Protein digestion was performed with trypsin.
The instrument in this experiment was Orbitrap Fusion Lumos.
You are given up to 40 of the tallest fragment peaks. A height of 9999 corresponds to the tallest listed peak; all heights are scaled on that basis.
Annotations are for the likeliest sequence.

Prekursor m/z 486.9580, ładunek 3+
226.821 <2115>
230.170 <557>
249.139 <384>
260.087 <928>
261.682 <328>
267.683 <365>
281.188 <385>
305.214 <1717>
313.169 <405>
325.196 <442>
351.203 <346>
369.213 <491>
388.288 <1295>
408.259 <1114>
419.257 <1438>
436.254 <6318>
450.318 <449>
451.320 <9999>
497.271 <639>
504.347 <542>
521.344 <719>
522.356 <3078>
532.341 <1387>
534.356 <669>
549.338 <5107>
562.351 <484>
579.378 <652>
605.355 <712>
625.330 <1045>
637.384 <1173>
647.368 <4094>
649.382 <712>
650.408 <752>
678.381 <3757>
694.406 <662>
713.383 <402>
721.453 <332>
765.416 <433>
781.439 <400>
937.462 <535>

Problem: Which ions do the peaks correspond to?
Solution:
* 451.320 = y1
* 305.214 = tag ion
* 625.330 = b6
* 579.378 = y2
* 497.271 = b5
* 369.213 = b4
* 562.351 = y2-NH3
* 351.203 = b4-H2O
* 721.453 = y4

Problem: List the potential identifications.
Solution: {"PLSAQQLAAQK(+304.21)": 0.99}

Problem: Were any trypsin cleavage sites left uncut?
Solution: No site was missed.

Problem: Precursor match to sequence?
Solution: Calc. m/z 486.9582, error -0.3 ppm.

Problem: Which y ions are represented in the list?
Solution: y1, y2 and y4.

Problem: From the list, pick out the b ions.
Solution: b4, b5 and b6.